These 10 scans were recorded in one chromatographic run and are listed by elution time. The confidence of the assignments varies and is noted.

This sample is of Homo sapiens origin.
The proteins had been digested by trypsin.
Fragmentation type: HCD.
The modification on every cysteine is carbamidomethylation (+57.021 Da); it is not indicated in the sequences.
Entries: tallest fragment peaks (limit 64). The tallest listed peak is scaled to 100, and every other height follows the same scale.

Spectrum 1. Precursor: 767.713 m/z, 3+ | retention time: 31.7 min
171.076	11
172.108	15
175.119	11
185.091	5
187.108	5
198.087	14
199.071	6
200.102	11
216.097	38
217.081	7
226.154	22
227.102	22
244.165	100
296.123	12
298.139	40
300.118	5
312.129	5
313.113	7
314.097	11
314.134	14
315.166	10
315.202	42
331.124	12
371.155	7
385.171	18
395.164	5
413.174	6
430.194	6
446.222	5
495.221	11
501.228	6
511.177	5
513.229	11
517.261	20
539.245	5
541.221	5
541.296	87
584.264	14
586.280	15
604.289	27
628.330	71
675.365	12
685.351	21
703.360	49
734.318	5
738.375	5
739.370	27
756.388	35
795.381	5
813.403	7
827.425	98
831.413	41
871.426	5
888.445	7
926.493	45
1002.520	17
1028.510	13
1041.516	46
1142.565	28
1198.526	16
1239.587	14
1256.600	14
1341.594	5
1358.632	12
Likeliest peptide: KTESASVQGR[Deamidated]NTDVAQSPEAPK
Probability: 99%
Modified residues: citrullination on R10
Stretches of unproven order: K1-S4, P18-E19, P21-K22
Annotation: 172.108 int AQ-CO, 185.091 int SP, 187.108 int SV, 198.087 int NT-H2O, 199.071 int ES-H2O, 200.102 int AQ, 216.097 int NT, 217.081 int ES, 226.154 y2-H2O, 227.102 int PE, 244.165 y2, 296.123 int SPE-H2O, 298.139 int PEA, 313.113 int NTD-H2O, 314.134 int SPE, 315.166 int SVQ, 315.202 y3, 331.124 int NTD, 385.171 int SPEA, 430.194 int NTDV, 446.222 b4, 517.261 b5, 541.296 y5, 586.280 b6-H2O, 604.289 b6, 628.330 y6, 675.365 a7, 685.351 b7-H2O, 703.360 b7, 738.375 y7-H2O, 739.370 y7-NH3, 756.388 y7, 813.403 b8-H2O, 827.425 y8, 831.413 b8, 888.445 b9, 926.493 y9, 1028.510 b10-NH3, 1041.516 y10, 1142.565 y11, 1239.587 y12-NH3, 1256.600 y12, 1358.632 b13-NH3

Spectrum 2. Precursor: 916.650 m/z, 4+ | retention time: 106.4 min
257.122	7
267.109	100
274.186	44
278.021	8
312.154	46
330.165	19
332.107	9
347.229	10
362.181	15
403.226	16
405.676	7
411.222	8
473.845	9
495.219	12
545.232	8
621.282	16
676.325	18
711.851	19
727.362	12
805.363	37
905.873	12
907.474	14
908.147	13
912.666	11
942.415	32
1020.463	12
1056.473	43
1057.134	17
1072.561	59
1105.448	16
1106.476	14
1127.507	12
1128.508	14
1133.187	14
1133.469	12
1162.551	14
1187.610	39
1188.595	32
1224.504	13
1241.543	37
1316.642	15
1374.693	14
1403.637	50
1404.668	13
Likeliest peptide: HEIDSYDDRFQSADETGQDLVNANHEASDEVR selected as M+1
Probability: 90%
Modified residues: none
Stretches of unproven order: H1-E2, I3-D4, S5-D19, L20-V21, A27-D29, V31-R32
Annotation: 267.109 b2, 274.186 y2, 332.107 int SDE, 362.181 b3-H2O, 403.226 y3, 495.219 b4, 621.282 y11²⁺, 676.325 y6, 727.362 y13²⁺, 805.363 y7, 942.415 y8, 1056.473 y9, 1105.448 b19²⁺, 1127.507 y10, 1128.508 y10 iso1, 1224.504 y11-NH3, 1241.543 y11

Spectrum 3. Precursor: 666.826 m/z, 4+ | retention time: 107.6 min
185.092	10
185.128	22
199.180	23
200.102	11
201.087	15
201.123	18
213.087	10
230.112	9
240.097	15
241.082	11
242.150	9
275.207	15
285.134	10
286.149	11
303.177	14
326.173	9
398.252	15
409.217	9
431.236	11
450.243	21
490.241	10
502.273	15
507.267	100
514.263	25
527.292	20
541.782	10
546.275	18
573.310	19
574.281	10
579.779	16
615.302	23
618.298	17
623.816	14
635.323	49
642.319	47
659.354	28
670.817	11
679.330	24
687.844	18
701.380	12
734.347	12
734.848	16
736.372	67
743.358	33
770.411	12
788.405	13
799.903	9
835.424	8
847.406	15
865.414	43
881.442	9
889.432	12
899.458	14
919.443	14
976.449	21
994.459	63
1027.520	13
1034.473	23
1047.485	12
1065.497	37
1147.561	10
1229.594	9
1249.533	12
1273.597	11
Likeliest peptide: RLQEDKEQMAQQLAEETQGFQR selected as M+1
Probability: 90%
Modified residues: none
Stretches of unproven order: R1-Q3, Q21-R22
Annotation: 185.128 int LA, 200.102 int AQ, 201.087 int AE, 230.112 int TQ, 242.150 int LQ, 286.149 y2-NH3, 303.177 y2, 398.252 b3, 450.243 y3, 490.241 y4-NH3, 507.267 y4, 514.263 b8²⁺, 527.292 b4, 579.779 b9²⁺, 615.302 b10²⁺, 618.298 y5-NH3, 635.323 y5, 642.319 b5, 670.817 b11-NH3²⁺, 679.330 b11²⁺, 734.347 b12-H2O²⁺, 734.848 b12-NH3²⁺, 736.372 y6, 743.358 b12²⁺, 770.411 b6, 799.903 b13²⁺, 835.424 b14²⁺, 847.406 y7-H2O, 865.414 y7, 881.442 b7-H2O, 899.458 b7, 976.449 y8-H2O, 994.459 y8, 1027.520 b8, 1047.485 y9-H2O, 1065.497 y9, 1229.594 b10

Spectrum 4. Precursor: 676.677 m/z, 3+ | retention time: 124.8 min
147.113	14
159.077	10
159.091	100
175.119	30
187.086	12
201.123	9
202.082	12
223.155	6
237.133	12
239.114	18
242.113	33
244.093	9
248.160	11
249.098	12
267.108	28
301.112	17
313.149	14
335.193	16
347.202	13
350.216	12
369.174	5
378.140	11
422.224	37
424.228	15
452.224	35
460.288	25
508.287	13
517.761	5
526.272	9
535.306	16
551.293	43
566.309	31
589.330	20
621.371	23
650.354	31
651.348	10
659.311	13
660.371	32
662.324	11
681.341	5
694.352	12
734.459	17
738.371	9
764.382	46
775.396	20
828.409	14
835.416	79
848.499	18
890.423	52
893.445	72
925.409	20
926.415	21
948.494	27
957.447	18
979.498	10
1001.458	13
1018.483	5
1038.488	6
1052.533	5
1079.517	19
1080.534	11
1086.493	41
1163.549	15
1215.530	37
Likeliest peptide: SNIHVVNEWIANDISSTK selected as M+1
Probability: 90%
Modified residues: none
Stretches of unproven order: S1-N2, I3-H4, N7-E8, N12-D13
Annotation: 147.113 y1, 159.091 immonium W, 201.123 int IS, 202.082 b2, 237.133 int HV, 244.093 int NE, 248.160 y2, 301.112 int AND, 335.193 y3, 350.216 int IHV, 422.224 y4, 424.228 a4, 452.224 b4, 535.306 y5, 551.293 b5, 650.354 b6, 764.382 y7, 835.416 y8, 890.423 b16²⁺, 893.445 b8, 948.494 y9, 1079.517 b9

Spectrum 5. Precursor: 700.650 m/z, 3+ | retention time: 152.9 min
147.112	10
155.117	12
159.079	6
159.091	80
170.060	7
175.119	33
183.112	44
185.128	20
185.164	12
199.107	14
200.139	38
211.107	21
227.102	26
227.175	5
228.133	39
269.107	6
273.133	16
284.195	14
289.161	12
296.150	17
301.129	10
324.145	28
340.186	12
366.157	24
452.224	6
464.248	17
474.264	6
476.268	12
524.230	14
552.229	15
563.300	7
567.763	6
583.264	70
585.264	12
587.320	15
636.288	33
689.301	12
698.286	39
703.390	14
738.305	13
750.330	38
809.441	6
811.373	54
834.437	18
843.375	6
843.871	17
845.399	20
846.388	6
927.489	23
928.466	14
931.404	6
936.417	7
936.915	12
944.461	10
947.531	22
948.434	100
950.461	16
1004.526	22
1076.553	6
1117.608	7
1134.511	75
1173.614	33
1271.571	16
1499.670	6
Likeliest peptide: LNWGEPMHWHLDMYNR selected as M+1
Probability: 90%
Modified residues: none
Stretches of unproven order: L1-N2, G4-E5, P6-M7
Annotation: 159.091 immonium W, 175.119 y1, 199.107 int EP-CO, 200.139 a2, 211.107 b2-NH3, 227.102 int EP, 228.133 b2, 269.107 int MH, 273.133 int NW-CO, 289.161 y2, 296.150 int HW-CO, 301.129 int NW, 324.145 int HW, 366.157 int PMH, 452.224 y3, 567.763 y8²⁺, 583.264 y4, 636.288 y9²⁺, 689.301 int PMHWH, 698.286 y5, 750.330 y11²⁺, 811.373 y6, 843.375 y13²⁺, 843.871 y13²⁺ iso1, 931.404 y7-NH3, 936.417 y14²⁺, 936.915 y14²⁺ iso1, 948.434 y7, 1134.511 y8, 1271.571 y9, 1499.670 y11

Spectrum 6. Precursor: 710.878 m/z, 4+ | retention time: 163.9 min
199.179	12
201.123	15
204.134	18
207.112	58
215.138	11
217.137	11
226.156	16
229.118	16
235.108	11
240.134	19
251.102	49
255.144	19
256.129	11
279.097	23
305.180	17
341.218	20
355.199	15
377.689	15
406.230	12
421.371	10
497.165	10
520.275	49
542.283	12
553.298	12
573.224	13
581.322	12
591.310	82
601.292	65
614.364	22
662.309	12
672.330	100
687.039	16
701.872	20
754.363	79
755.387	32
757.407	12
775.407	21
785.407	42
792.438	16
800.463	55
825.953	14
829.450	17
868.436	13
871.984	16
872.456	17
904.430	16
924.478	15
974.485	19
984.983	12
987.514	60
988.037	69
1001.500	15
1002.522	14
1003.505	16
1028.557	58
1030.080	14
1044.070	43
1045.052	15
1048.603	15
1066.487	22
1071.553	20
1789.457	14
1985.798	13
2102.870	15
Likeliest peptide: IDRTDAISEEKLREIFGLYGQTTGK
Probability: 99%
Modified residues: none
Stretches of unproven order: I1-D2, R3-D5, E10-I15, G20-Q21, G24-K25
Annotation: 201.123 a2, 204.134 y2, 229.118 b2, 305.180 y3, 377.689 y7²⁺, 406.230 y4, 591.310 y6, 601.292 b5, 672.330 b6, 754.363 y7, 785.407 b7, 872.456 b8, 924.478 y9, 987.514 b17²⁺, 1001.500 b9, 1028.557 y18²⁺, 1044.070 b18²⁺, 1071.553 y10

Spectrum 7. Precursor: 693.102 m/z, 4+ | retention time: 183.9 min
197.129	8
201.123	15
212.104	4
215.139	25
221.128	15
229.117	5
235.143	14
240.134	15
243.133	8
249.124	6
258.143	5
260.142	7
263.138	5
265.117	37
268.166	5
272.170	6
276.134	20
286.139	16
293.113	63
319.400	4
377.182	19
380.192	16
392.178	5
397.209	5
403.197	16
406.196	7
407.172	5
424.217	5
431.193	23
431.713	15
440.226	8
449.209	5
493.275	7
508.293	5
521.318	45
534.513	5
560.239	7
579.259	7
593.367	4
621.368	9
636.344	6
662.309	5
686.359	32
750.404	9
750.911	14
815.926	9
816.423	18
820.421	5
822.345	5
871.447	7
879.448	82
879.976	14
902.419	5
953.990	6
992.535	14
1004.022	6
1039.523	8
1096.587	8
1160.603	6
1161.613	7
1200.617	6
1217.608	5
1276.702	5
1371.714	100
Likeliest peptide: EGVYELATFQMKPGGPALWGDAFKR selected as M+1
Probability: 90%
Modified residues: none
Stretches of unproven order: E1-V3, E5-L6, T8-F9, P13-G15, P16-A17, W19-G20, A22-R25
Annotation: 212.104 int PGG, 215.139 int EL-CO, 221.128 int TF-CO, 235.143 int VY-CO, 243.133 int EL, 249.124 int TF, 258.143 a3, 260.142 int MK, 263.138 int VY, 265.117 int YE-CO, 276.134 int FQ, 286.139 b3, 293.113 int YE, 377.182 int TFQ, 380.192 int PGGPA, 392.178 int VYE, 406.196 int YEL, 407.172 int FQM, 431.193 b4-H2O, 431.713 y7-NH3²⁺, 440.226 y7²⁺, 449.209 b4, 493.275 int PGGPAL, 521.318 y4, 560.239 b5-H2O, 636.344 y5, 686.359 y13²⁺, 750.404 y14²⁺, 750.911 y14²⁺ iso1, 815.926 y15²⁺, 816.423 y15²⁺ iso1, 871.447 y16-NH3²⁺, 879.448 y7, 879.976 y16²⁺, 992.535 y8, 1004.022 y18²⁺, 1039.523 y19²⁺, 1160.603 y10, 1161.613 y10 iso1, 1200.617 y11-NH3, 1371.714 y13

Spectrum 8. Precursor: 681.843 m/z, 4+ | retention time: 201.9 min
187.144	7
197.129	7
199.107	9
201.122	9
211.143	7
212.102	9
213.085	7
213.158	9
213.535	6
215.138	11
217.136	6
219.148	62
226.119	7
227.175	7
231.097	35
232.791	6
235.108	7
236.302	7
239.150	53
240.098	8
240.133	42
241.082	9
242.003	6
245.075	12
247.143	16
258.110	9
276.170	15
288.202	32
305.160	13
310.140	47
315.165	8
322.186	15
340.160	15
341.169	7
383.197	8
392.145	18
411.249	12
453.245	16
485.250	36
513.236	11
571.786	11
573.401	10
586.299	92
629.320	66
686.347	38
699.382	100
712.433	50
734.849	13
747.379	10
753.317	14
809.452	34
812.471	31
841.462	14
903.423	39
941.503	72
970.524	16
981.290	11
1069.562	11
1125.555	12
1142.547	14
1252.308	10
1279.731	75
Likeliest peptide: QKPNLGKYDDPPDWQEILTYFR selected as M+1
Probability: 90%
Modified residues: none
Stretches of unproven order: Q1-D13, F21-R22
Annotation: 226.119 b4-NH3²⁺, 239.150 b2-H2O, 240.133 b2-NH3, 305.160 y2-NH3, 310.140 int DPP, 322.186 y2, 485.250 y3, 571.786 b10-NH3²⁺, 586.299 y4, 699.382 y5, 734.849 b13²⁺, 753.317 int PPDWQE, 812.471 y6, 941.503 y7, 1069.562 y8, 1142.547 b10-NH3

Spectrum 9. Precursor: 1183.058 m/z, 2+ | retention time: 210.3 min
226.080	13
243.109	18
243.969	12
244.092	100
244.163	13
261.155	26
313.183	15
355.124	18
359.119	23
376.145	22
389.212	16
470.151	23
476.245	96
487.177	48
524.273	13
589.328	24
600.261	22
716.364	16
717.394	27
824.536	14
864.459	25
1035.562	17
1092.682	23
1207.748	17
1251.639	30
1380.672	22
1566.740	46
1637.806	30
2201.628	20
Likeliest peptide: DQDQLQAWESEGLFQISQNK selected as M+1
Probability: 65%
Other possibilities: DQDQLQAWESEGLFQ[Deamidated]ISQNK 20%
The 1 Da shift has two readings: isotope or deamidation.
Annotation (top candidate): 226.080 b2-H2O, 243.109 int QN, 244.092 b2, 261.155 y2, 359.119 b3, 389.212 y3, 470.151 b4-NH3, 476.245 y4, 487.177 b4, 589.328 y5, 600.261 b5, 717.394 y6, 864.459 y7

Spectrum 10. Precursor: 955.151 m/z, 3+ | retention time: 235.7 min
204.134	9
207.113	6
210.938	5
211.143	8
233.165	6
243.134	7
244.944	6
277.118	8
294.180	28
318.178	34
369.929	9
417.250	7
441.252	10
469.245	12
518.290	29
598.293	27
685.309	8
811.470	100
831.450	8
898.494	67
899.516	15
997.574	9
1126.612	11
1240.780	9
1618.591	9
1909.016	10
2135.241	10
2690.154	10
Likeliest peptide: EPLFESVTSLDSFGNLEVSPPVTVNGK selected as M+1
Probability: 85%
Other possibilities: anything else 15%
Modified residues: none
Stretches of unproven order: E1-L16, P20-V22, G26-K27
Annotation: 204.134 y2, 211.143 int PL, 243.134 int LE, 277.118 int FE, 294.180 int PPV, 318.178 y3, 417.250 y4, 469.245 b4-H2O, 518.290 y5, 598.293 b5-H2O, 685.309 b6-H2O, 811.470 y8, 898.494 y9, 997.574 y10, 1126.612 y11